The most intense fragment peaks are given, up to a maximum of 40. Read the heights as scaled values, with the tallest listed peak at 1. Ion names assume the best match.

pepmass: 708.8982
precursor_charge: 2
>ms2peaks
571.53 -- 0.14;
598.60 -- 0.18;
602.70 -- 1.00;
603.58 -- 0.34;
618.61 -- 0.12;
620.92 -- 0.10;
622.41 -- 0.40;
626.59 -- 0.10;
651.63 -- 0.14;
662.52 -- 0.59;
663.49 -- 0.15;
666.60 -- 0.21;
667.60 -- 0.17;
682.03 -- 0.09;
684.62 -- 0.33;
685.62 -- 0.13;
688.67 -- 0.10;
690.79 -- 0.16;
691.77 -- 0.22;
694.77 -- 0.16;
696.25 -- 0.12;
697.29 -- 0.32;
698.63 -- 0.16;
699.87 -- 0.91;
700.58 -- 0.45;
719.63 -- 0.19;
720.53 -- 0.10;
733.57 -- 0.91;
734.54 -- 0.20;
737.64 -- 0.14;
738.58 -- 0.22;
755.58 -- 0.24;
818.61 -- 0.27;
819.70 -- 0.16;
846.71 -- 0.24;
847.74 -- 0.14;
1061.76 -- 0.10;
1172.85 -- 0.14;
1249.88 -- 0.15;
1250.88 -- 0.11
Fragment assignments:
b5	571.53
y5	662.52
y5 M+1	663.49
b6-18	666.60
b6	684.62
b6 M+1	685.62
precursor-18(2+)	699.87
y6	733.57
y6 M+1	734.54
b7-18	737.64
b7-17	738.58
b7	755.58
y7	846.71
y7 M+1	847.74
y9	1061.76
Peptide: IIENTIAPIYNR 0.90
Modifications: none
Molecular formula: C64H105N17O19
Monoisotopic mass: 1415.7773 Da
Mass error: +3.2 ppm
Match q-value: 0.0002
Precursor neutral mass: 1415.782 Da

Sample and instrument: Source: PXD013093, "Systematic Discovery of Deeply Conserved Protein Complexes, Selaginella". Species sampled: Selaginella moellendorffii. Recorded for this sample: run type: fraction series; material: green tissue; extract: native protein extract, size exclusion chromatography; fraction: SEC fraction 04. Enzymatic digestion was performed using trypsin. Acquired on Orbitrap Fusion Lumos. Fragment m/z values are accurate only to about 0.5.